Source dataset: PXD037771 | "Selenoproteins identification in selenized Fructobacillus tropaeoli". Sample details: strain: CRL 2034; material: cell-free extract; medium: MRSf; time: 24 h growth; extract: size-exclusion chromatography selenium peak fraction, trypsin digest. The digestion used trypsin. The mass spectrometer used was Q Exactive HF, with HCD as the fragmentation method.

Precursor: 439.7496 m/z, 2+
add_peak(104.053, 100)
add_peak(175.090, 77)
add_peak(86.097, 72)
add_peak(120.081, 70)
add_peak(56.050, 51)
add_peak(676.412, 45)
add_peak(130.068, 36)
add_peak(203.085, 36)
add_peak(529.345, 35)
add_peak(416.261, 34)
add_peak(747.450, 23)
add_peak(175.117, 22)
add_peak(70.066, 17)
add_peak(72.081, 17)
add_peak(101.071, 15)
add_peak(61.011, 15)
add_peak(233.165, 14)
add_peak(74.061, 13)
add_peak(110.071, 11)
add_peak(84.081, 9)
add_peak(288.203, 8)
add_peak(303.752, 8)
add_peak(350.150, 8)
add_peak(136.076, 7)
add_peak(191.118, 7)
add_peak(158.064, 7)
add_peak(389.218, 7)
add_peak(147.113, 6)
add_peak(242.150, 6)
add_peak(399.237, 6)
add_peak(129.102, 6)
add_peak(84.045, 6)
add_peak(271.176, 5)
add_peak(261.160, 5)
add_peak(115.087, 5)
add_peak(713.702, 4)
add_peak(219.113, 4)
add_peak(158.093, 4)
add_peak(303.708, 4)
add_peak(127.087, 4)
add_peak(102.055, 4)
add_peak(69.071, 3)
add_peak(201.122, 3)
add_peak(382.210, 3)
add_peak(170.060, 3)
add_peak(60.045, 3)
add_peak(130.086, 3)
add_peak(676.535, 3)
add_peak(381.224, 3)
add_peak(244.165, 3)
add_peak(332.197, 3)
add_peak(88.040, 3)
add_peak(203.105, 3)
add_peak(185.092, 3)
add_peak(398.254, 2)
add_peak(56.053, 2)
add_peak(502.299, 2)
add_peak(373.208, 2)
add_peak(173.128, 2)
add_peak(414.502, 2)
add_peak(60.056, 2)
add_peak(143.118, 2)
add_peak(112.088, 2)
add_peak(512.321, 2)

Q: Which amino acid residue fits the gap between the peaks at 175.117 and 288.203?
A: Measured gap 113.086 versus residue mass 113.084: a match to leucine or isoleucine (L/I).

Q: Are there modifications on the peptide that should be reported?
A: No modifications to list.

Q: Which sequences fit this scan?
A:
1. MAFLQLR [0.99]

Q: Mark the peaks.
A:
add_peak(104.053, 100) immonium M
add_peak(175.090, 77) a2
add_peak(86.097, 72) immonium L/I
add_peak(120.081, 70) immonium F
add_peak(56.050, 51) ?
add_peak(676.412, 45) y5
add_peak(130.068, 36) ?
add_peak(203.085, 36) b2
add_peak(529.345, 35) y4
add_peak(416.261, 34) y3
add_peak(747.450, 23) y6
add_peak(175.117, 22) y1
add_peak(70.066, 17) ?
add_peak(72.081, 17) ?
add_peak(101.071, 15) immonium Q
add_peak(61.011, 15) ?
add_peak(233.165, 14) FL-CO internal
add_peak(74.061, 13) ?
add_peak(110.071, 11) ?
add_peak(84.081, 9) ?
add_peak(288.203, 8) y2
add_peak(303.752, 8) ?
add_peak(350.150, 8) b3
add_peak(136.076, 7) ?
add_peak(191.118, 7) AF-CO internal
add_peak(158.064, 7) ?
add_peak(389.218, 7) FLQ internal
add_peak(147.113, 6) ?
add_peak(242.150, 6) LQ internal
add_peak(399.237, 6) y3-NH3
add_peak(129.102, 6) ?
add_peak(84.045, 6) immonium Q-NH3
add_peak(271.176, 5) y2-NH3
add_peak(261.160, 5) FL internal
add_peak(115.087, 5) ?
add_peak(713.702, 4) ?
add_peak(219.113, 4) AF internal
add_peak(158.093, 4) y1-NH3
add_peak(303.708, 4) ?
add_peak(127.087, 4) ?
add_peak(102.055, 4) ?
add_peak(69.071, 3) ?
add_peak(201.122, 3) ?
add_peak(382.210, 3) ?
add_peak(170.060, 3) ?
add_peak(60.045, 3) ?
add_peak(130.086, 3) ?
add_peak(676.535, 3) ?
add_peak(381.224, 3) ?
add_peak(244.165, 3) ?
add_peak(332.197, 3) AFL internal
add_peak(88.040, 3) ?
add_peak(203.105, 3) ?
add_peak(185.092, 3) ?
add_peak(398.254, 2) y3-H2O
add_peak(56.053, 2) ?
add_peak(502.299, 2) FLQL internal
add_peak(373.208, 2) ?
add_peak(173.128, 2) ?
add_peak(414.502, 2) ?
add_peak(60.056, 2) ?
add_peak(143.118, 2) ?
add_peak(112.088, 2) immonium R-NH3
add_peak(512.321, 2) y4-NH3

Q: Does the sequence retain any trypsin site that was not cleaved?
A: No, none.